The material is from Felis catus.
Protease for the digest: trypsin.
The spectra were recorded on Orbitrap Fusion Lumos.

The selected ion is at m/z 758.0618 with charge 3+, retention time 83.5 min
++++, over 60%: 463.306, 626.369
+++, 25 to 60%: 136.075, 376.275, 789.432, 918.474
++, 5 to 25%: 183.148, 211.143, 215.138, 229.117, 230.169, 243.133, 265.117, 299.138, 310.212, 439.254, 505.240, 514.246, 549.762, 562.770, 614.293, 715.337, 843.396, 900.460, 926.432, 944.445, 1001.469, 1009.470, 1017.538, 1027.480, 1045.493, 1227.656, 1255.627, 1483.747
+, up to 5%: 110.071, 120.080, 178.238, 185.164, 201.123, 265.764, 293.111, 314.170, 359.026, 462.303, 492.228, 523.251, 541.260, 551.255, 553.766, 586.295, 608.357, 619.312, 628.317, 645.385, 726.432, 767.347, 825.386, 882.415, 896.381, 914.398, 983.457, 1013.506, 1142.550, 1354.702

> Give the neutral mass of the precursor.
Neutral mass = 3 × (m/z − 1.00728) = 2271.164 Da.

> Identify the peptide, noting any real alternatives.
LEAYHTQTTPLVEYYSK(tmt) 0.99

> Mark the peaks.
imm(H) 110.071; imm(Y) 136.075; int PL-CO 183.148; int VE-CO 201.123; int PL 211.143; a2 215.138; int VE 229.117; cleaved tag 230.169; b2 243.133; int EY-CO 265.117; int EY 293.111; int PLV 310.212; b3 314.170; y1 376.275; int PLVE 439.254; y2 463.306; b9-H2O++ 514.246; b9++ 523.251; b10-H2O++ 562.770; a5 586.295; y3-H2O 608.357; b5 614.293; b11-H2O++ 619.312; y3 626.369; b11++ 628.317; b6 715.337; y4 789.432; b7-H2O 825.386; b7 843.396; y5-H2O 900.460; y5 918.474; b8-H2O 926.432; b8 944.445; y6 1017.538; b9-H2O 1027.480; b9 1045.493; b10 1142.550; b11 1255.627; b12 1354.702; b13 1483.747

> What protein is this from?
Adenylate kinase 2, mitochondrial (AK2, A0ABI8AP21), residues 189 to 205.

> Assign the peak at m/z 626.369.
m/z 626.369 is y3: the last 3 residues (YSK), charge 1+.